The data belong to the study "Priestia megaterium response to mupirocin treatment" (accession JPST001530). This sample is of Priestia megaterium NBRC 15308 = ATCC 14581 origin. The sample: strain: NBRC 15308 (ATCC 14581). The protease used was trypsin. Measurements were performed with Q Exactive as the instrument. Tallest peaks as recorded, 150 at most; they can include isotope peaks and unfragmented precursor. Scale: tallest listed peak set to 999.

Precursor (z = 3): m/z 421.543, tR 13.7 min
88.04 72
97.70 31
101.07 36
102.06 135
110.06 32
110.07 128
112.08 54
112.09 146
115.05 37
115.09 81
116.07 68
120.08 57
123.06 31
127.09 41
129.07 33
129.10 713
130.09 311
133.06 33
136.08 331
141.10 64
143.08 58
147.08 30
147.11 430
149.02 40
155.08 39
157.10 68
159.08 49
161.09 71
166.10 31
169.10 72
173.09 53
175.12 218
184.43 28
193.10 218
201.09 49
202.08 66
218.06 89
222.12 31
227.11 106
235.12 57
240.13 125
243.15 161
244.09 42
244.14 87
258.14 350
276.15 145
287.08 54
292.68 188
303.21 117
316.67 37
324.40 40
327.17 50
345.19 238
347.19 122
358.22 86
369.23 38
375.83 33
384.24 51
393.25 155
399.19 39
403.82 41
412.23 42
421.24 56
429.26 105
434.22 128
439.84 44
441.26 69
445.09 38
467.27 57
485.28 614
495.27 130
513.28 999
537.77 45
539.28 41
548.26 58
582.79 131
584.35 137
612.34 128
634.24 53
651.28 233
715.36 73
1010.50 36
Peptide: TSRPAVCNSAEK [99%]
PTMs: none | Formula: C50H87N17O19S | Matched intensity: 55% | Cleavages seen: 9 of 11 | Species: Priestia megaterium
Peak identities: y_1 147.11, y_2 276.15, y_3 347.19, y_4 434.22, y_5 548.26, y_6 651.28, y_10^2 537.77, b_3 345.19, b_5 513.28, b_6 612.34, b_7 715.36, y_1-H2O 129.10, y_1-NH3 130.09, y_2-H2O 258.14, y_6-NH3 634.24, b_3-H2O 327.17, b_5-H2O 495.27, a_2 161.09, a_5 485.28, a_6 584.35, int SRPA 412.23, Imm-E 102.06, Imm-R-NH3 112.09